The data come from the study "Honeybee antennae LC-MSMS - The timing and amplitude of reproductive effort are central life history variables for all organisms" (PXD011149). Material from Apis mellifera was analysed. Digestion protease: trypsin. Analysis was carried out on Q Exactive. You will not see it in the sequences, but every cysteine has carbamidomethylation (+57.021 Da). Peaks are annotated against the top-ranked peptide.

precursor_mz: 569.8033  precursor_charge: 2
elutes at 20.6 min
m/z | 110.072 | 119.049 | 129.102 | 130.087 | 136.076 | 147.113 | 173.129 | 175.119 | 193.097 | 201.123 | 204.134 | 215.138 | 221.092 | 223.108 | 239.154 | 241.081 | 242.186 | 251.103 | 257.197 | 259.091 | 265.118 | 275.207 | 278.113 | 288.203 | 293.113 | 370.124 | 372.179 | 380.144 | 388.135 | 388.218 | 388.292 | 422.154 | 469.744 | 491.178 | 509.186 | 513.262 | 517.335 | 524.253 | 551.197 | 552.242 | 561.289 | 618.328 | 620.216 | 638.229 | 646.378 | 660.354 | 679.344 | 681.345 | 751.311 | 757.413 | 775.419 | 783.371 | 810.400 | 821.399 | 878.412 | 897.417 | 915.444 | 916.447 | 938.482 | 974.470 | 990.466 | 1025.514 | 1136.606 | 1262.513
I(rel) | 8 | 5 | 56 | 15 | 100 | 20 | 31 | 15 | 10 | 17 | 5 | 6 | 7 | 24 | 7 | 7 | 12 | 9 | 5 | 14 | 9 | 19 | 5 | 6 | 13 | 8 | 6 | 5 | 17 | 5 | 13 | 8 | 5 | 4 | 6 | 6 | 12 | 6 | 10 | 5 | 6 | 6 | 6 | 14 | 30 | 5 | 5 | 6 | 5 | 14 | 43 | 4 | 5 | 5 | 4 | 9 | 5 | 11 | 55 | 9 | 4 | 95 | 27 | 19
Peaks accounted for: y1-H2O = 129.102 | y1-NH3 = 130.087 | imm Y = 136.076 | y1 = 147.113 | a2 = 173.129 | b2 = 201.123 | SY-CO internal = 223.108 | EE-H2O internal = 241.081 | LK internal = 242.186 | SY internal = 251.103 | y2-H2O = 257.197 | EE internal = 259.091 | YE-CO internal = 265.118 | y2 = 275.207 | YE internal = 293.113 | EEE-H2O internal = 370.124 | EEL internal = 372.179 | SYE internal = 380.144 | EEE internal = 388.135 | y3 = 388.292 | YEE internal = 422.154 | y7^2+ = 469.744 | SYEE internal = 509.186 | y8^2+ = 513.262 | y4 = 517.335 | YEEE internal = 551.197 | prec-NH3^2+ = 561.289 | y5 = 646.378 | b6 = 751.311 | y6-H2O = 757.413 | y6 = 775.419 | y7 = 938.482 | y8 = 1025.514
Proposed sequence: ISYEEELKK - secure
Mods: none; Chemical formula: C51H83N11O18; Mass error: +0.3 ppm; Matched intensity: 75%; Bond coverage: 8 of 8; Protein match: Uncharacterized protein LOC413056 (LOC413056, A0A7M7MY60); Species: Apis mellifera; Order taken from the database: none